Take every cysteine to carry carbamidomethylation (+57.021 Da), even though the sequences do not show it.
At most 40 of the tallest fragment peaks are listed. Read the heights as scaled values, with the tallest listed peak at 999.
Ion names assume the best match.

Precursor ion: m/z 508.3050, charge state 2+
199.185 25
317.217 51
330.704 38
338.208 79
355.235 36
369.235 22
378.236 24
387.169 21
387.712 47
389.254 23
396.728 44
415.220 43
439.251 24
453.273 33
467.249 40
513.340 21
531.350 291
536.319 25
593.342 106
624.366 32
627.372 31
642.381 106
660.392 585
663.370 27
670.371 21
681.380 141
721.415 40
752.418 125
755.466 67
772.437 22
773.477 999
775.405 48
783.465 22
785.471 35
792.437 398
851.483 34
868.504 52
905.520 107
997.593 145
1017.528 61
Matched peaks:
ion	m/z
y3	317.217
y4	531.350
y5	660.392
y5²⁺	330.704
y6	773.477
y4-H2O	513.340
y5-H2O	642.381
y6-H2O	755.466
y6-H2O²⁺	378.236
b3-H2O	338.208
b4-H2O	467.249
b5-H2O	681.380
b6-H2O	752.418
b7-H2O	851.483
int(EK[hydroxyisobutyryl]A)	415.220
Possible identities:
#1 EILEK[hydroxyisobutyryl]AVK 90%
PTMs: hydroxyisobutyrylation on K5
Chemical formula: C46H82N10O15
Calculated mass: 1014.5961 Da
Error: -0.7 ppm
Bond coverage: 4 of 7
Source protein: Actin-histidine N-methyltransferase (Setd3, Q91WC0)
Position in protein: 473-480
Measured neutral mass: 1014.595 Da
Order taken from the database: E1-I2, A6-K8

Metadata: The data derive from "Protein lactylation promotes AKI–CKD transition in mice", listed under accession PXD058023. The material is from Mus musculus. Experimental condition: material: kidney. Proteolysis: trypsin. Acquisition instrument: timsTOF Pro. Charge deconvolution was applied to those fragments whose charge was readable.